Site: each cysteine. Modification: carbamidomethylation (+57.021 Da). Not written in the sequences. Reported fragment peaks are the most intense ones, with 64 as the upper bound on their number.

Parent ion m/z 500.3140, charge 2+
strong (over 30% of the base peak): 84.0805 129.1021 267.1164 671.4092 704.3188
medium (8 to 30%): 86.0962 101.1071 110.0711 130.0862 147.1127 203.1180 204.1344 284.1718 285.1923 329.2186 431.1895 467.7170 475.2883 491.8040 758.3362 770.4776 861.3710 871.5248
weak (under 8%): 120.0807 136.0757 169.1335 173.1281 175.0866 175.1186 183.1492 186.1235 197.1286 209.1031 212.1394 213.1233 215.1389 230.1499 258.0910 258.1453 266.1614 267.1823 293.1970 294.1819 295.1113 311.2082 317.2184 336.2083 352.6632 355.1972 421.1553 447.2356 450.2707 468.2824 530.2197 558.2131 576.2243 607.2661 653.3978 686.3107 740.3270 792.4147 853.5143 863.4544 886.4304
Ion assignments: {"84.0805": "K-NH3 immonium", "86.0962": "L/I immonium", "101.1071": "a1", "129.1021": "y1-H2O", "130.0862": "y1-NH3", "147.1127": "y1", "186.1235": "y2-H2O", "204.1344": "y2", "212.1394": "b2-H2O", "213.1233": "b2-NH3", "230.1499": "b2", "258.1453": "int(VGT)", "311.2082": "b3-H2O", "317.2184": "y3", "329.2186": "b3", "336.2083": "y7^2+", "355.1972": "int(PVGT)", "468.2824": "int(PVGTL)", "475.2883": "y5", "491.8040": "precursor-NH3^2+", "653.3978": "y7-H2O", "671.4092": "y7", "770.4776": "y8", "853.5143": "b9", "871.5248": "y9"}
Proposed peptides:
  KTVPVGTLGK (near certain, 99%)
Molecular formula: C45H82N12O13 | Precursor error: +1.0 ppm | Intensity explained: 55%

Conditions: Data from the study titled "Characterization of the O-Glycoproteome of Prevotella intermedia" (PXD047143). Sampled organism(s): Prevotella intermedia ATCC 25611 = DSM 20706. Recorded for this sample: strain: ATCC 25611. The protein sample was treated with trypsin for digestion. MS/MS acquired on Orbitrap Fusion Lumos.